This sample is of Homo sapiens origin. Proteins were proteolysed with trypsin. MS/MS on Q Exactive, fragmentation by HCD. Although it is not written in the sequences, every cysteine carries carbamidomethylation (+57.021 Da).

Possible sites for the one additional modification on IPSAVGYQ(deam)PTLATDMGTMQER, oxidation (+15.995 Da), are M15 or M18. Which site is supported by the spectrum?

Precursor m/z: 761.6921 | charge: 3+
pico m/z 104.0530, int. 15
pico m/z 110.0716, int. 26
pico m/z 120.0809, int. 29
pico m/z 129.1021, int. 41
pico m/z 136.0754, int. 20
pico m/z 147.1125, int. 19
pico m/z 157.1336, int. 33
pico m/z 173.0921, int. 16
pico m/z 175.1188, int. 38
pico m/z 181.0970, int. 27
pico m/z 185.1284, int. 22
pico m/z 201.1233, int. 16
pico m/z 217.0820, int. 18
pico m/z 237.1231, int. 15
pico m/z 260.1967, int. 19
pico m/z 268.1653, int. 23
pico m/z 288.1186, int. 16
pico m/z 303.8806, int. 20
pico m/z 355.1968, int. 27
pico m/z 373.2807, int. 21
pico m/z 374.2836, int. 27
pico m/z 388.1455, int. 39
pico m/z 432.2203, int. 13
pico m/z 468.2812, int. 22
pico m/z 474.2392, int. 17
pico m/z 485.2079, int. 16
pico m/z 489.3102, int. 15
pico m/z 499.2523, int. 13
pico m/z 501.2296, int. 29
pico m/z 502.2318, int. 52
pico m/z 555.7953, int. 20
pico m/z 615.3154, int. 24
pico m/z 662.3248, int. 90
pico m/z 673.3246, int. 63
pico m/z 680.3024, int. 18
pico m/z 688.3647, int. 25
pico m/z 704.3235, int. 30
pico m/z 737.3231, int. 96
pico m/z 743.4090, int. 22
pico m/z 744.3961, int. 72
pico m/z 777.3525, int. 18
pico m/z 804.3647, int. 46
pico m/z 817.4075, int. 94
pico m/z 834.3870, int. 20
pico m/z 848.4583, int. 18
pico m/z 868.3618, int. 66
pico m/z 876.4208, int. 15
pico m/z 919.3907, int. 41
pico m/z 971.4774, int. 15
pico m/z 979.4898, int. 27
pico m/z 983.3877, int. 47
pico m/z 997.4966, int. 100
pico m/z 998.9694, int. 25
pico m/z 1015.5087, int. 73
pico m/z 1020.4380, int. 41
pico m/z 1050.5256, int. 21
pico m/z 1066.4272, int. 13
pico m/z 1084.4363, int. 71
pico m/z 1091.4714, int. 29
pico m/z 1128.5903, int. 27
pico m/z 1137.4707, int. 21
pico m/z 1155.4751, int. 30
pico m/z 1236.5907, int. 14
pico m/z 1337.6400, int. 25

The site of modification is M18; the peptide is IPSAVGYQ(deam)PTLATDMGTM(ox)QER. A modification at M18 accounts for y(5) at 680.3024 and y(6) at 737.3231, whereas one at M15 does not.

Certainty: confident, 98%
Fragment assignments:
b(10)-H2O 997.4966
y(6) 737.3231
b(8) 817.4075
b(10) 1015.5087
y(9) 1084.4363
y(7) 868.3618
y(6)-CH4SO 673.3246
y(8) 983.3877
y(7)-CH4SO 804.3647
y(9)-CH4SO 1020.4380
y(8)-CH4SO 919.3907
y(1) 175.1188
y(10) 1155.4751
y(10)-CH4SO 1091.4714
internal-PSAV 355.1968
b(11) 1128.5903
b(7) 688.3647
b(5) 468.2812
y(10)-H2O 1137.4707
imm Y 136.0754
y(5) 680.3024
internal-ATD 288.1186
imm M 104.0530
y(9)-H2O 1066.4272
y(3) 432.2203